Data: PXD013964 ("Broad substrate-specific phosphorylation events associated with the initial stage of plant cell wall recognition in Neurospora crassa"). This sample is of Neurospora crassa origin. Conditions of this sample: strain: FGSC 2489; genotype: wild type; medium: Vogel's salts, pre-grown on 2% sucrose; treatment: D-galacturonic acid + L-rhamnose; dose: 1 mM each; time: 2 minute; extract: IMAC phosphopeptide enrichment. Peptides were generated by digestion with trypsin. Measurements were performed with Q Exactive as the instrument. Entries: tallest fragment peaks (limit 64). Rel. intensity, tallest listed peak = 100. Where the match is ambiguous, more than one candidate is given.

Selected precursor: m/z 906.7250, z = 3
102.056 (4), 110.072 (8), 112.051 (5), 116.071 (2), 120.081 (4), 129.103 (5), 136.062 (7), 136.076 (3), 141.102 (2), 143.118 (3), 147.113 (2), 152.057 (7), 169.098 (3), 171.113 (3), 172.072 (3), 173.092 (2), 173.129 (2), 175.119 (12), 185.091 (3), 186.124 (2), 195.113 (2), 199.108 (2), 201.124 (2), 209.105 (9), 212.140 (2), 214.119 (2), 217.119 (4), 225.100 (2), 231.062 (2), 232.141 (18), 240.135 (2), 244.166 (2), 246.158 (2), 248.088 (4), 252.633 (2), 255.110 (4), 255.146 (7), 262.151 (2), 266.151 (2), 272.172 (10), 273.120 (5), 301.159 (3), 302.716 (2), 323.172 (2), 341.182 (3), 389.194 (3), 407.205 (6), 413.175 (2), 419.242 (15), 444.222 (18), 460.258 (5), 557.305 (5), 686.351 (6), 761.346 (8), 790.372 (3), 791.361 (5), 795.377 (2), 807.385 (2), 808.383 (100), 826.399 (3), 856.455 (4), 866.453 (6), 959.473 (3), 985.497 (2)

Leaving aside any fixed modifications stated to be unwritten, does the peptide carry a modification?
Yes, the peptide has phosphorylation on S12.

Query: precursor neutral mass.
2717.153 Da; that is (m/z − 1.00728) times 3.

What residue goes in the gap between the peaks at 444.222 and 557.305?
Here the gap is 113.083, a match for leucine or isoleucine (L/I) with its residue mass of 113.084.

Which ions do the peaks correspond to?
175.119 y1, 232.141 y2, 444.222 y4, 557.305 y5, 686.351 y6, 856.455 y8, 985.497 y9, 209.105 b2, 407.205 b4, 252.633 b5²⁺, 301.159 b6²⁺, 866.453 b9, 389.194 b4-H2O, 266.151 int. PPA, 460.258 int. PPPPA, 102.056 immonium E, 110.072 immonium H

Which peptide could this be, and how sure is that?
HAPTPPPPAPES[Phospho]DDDEEGIEIPDGR
Confidence: near certain